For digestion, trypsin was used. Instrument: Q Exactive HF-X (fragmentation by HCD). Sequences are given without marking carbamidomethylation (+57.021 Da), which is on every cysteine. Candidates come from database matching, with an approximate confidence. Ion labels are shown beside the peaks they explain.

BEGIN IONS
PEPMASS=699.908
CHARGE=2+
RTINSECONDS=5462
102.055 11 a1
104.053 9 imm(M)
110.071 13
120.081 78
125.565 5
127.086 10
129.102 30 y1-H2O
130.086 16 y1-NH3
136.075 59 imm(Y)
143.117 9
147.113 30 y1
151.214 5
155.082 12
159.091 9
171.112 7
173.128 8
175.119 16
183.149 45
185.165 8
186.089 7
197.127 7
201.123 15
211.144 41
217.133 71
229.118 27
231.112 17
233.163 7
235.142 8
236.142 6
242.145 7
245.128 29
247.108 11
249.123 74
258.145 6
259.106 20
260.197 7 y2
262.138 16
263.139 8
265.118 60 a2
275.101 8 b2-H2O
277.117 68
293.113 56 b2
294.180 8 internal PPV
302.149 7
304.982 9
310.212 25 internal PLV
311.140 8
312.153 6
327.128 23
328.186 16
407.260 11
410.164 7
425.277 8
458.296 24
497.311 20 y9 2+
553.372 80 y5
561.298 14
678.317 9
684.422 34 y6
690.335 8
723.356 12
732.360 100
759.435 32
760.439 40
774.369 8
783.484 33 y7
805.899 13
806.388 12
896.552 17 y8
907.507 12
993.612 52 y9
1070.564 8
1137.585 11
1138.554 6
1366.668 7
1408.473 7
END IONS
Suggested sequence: EYLPLVMPPVLK
Chance of being right: 0.99
Alternative assignments: none close
PTMs: none; Formula: C68H111N13O16S; Monoisotopic mass: 1397.7992 Da; Matched intensity: 34%; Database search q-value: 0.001; Neutral mass: 1397.801 Da; Order taken from the database: E1-Y2, P8-V10